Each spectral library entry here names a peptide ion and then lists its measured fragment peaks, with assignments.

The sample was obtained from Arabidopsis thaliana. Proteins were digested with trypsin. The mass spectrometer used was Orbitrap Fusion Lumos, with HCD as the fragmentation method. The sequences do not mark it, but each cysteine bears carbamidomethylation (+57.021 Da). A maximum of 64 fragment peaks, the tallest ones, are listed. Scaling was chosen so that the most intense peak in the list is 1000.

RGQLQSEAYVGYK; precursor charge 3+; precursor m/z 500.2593
```
110.071 (161)
120.080 (246)
129.066 (161)
129.102 (1000) [y1-H2O]
130.086 (101) [y1-NH3]
133.042 (133)
133.060 (135)
136.075 (792) [immonium Y]
143.080 (104)
143.118 (278)
147.112 (240) [y1]
157.096 (155)
171.076 (128)
173.128 (219)
175.071 (103)
175.118 (544)
178.304 (96)
185.092 (105)
185.164 (207)
188.103 (196)
198.088 (145)
199.070 (170)
201.123 (225)
204.134 (134)
207.112 (101)
216.097 (306)
228.134 (123)
242.149 (195)
244.165 (146)
249.997 (143)
259.075 (165)
263.070 (147)
263.139 (119)
272.170 (131)
280.097 (167)
290.026 (128)
297.155 (214)
301.186 (205)
310.176 (124) [y2]
315.166 (168) [y5++]
330.108 (127)
342.188 (611) [b3]
347.205 (169)
367.198 (329) [y3]
427.275 (289) [a4]
448.253 (386) [y4-H2O]
455.272 (462) [b4]
458.259 (202)
466.266 (215) [y4]
472.299 (157)
478.231 (111)
485.281 (123)
535.284 (234)
556.328 (90)
583.328 (137) [b5]
629.338 (130) [y5]
652.349 (133) [b6-H2O]
662.333 (253)
700.371 (247) [y6]
803.369 (109)
809.373 (106)
825.402 (237)
916.435 (311) [y8]
927.412 (99)
```
Est. probability: 99%

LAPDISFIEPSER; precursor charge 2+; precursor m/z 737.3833
```
120.081 (171) [immonium F]
129.102 (108)
136.076 (126)
147.112 (48)
157.133 (121) [a2]
169.133 (63)
173.128 (99) [IS-CO internal]
175.119 (195) [y1]
185.092 (120) [PS internal]
185.128 (94) [b2]
185.164 (57)
197.128 (114)
200.139 (58)
201.087 (58)
201.123 (94) [IS internal]
202.081 (48)
213.087 (969) [PD internal]
228.134 (56)
243.135 (57) [IE internal]
284.124 (58) [APD internal]
298.176 (111)
299.174 (57)
326.171 (288) [PDI internal]
390.223 (54)
395.191 (104)
397.209 (50) [b4]
403.231 (60)
413.203 (120) [PDIS internal]
429.179 (70)
437.212 (63)
471.222 (94) [y4-NH3]
488.246 (559) [y4]
532.276 (67)
542.260 (82)
550.282 (50)
555.281 (72)
560.273 (82) [PDISF internal]
567.288 (62)
569.303 (53)
586.331 (324)
617.289 (396) [y5]
625.297 (58)
645.327 (72) [y11++]
654.390 (148)
663.378 (60)
680.370 (113)
697.366 (77)
714.389 (167)
715.376 (58)
730.372 (442) [y6]
779.441 (51)
780.351 (87)
813.455 (191)
877.439 (429) [y7]
879.424 (178)
926.539 (59)
946.455 (55) [y8-H2O]
949.581 (229)
964.470 (1000) [y8]
1004.442 (61)
1077.553 (287) [y9]
1132.555 (50)
1192.579 (241) [y10]
1289.633 (180) [y11]
```
Est. probability: 99%

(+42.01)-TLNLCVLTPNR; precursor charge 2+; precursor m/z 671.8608
```
120.080 (120)
129.102 (131)
136.075 (81)
159.091 (109)
175.118 (175) [y1]
200.102 (43)
200.138 (166) [LN-CO internal]
201.122 (81)
214.154 (41)
223.107 (78)
228.133 (586) [LN internal]
229.118 (87)
232.111 (52) [CV-CO internal]
239.138 (375) [b2-H2O]
242.148 (55)
244.091 (39)
246.127 (41) [LC-CO internal]
249.122 (48)
257.149 (132) [b2]
260.106 (55) [CV internal]
274.121 (61) [LC internal]
296.196 (65)
297.155 (62)
326.173 (40)
331.142 (71)
341.218 (185) [LNL internal]
343.199 (44) [a3]
353.181 (105) [b3-H2O]
369.187 (165) [y3-NH3]
371.139 (40)
371.192 (534) [b3]
373.190 (44) [LCV internal]
386.214 (638) [y3]
388.164 (48) [NLC internal]
393.212 (82)
414.705 (108)
443.234 (115)
450.226 (54)
466.266 (45) [b4-H2O]
470.231 (55) [y4-NH3]
484.275 (365) [b4]
487.261 (693) [y4]
501.304 (39)
511.296 (59)
536.270 (67)
553.297 (135)
582.335 (41) [y5-H2O]
600.344 (606) [y5]
644.314 (53)
652.362 (51)
699.413 (494) [y6]
729.356 (54)
785.385 (41)
815.418 (59)
841.425 (54) [y7-H2O]
842.427 (73)
843.394 (88)
859.443 (1000) [y7]
953.479 (139)
972.527 (321) [y8]
1026.506 (40)
1069.537 (60) [y9-NH3]
1086.567 (184) [y9]
1097.533 (42)
```
Est. probability: 99%

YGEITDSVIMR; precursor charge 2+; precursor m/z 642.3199
```
110.071 (181)
120.080 (264)
129.102 (310)
130.065 (131)
133.061 (150)
136.075 (1000) [immonium Y]
141.102 (96)
142.632 (94)
143.117 (127)
147.112 (144)
159.091 (279)
173.128 (122)
175.119 (387) [y1]
185.165 (235)
193.097 (208) [a2]
201.122 (222)
202.081 (99)
211.107 (91)
213.160 (118)
214.600 (92)
215.138 (126)
216.097 (115)
221.091 (460) [b2]
229.118 (154)
256.093 (130)
264.133 (135)
274.285 (106)
279.135 (120)
288.135 (123)
290.268 (100)
298.116 (135)
301.188 (121)
314.112 (144)
322.152 (146)
324.196 (94)
335.172 (280)
350.134 (532) [b3]
365.693 (121)
384.707 (162)
418.207 (132)
505.240 (169)
546.306 (326)
556.256 (278)
605.341 (467) [y5]
627.334 (96)
669.339 (455)
720.375 (300) [y6]
721.365 (132)
732.321 (116)
768.404 (261)
781.334 (124)
799.002 (110)
821.415 (780) [y7]
852.376 (285)
855.388 (478)
878.478 (155)
897.461 (138)
933.501 (169)
934.501 (390) [y8]
993.501 (177)
1064.545 (139)
1098.538 (135)
1120.561 (443) [y10]
1169.554 (134)
```
Est. probability: 99%

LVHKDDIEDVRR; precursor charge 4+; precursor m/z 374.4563
```
110.071 (499) [immonium H]
112.087 (61) [immonium R-NH3]
120.081 (54)
129.065 (87)
129.102 (171)
130.065 (130)
136.075 (220)
148.075 (61)
159.076 (164)
159.091 (116)
166.061 (112)
175.118 (399) [y1]
185.164 (202) [a2]
189.086 (69)
201.123 (73)
207.134 (61) [y3-NH3++]
209.137 (57)
215.647 (1000) [y3++]
220.108 (59)
223.996 (105)
230.113 (178)
237.134 (109)
239.150 (74)
246.108 (150)
251.992 (62)
266.161 (60)
268.996 (75)
269.130 (129)
273.162 (102) [y4++]
274.187 (100)
278.137 (242)
285.009 (76)
286.010 (285)
287.007 (353)
287.144 (94)
288.008 (444)
289.005 (133)
299.137 (63)
314.193 (72) [y2-NH3]
317.145 (229)
321.024 (325)
337.681 (64) [y5++]
341.187 (53)
356.071 (601)
357.068 (341)
358.069 (643)
359.067 (190)
387.200 (56)
394.225 (265) [y6++]
397.184 (72)
415.193 (101)
417.710 (57)
426.222 (103)
428.222 (108) [y10+++]
428.555 (124) [y10+++ isotope]
451.738 (133) [y7++]
496.216 (83) [HKDD internal]
509.252 (219) [y8++]
528.289 (60) [y4-NH3]
555.275 (71)
573.294 (316) [y9++]
583.265 (58)
601.275 (155)
657.338 (56) [y5-NH3]
```
Est. probability: 99%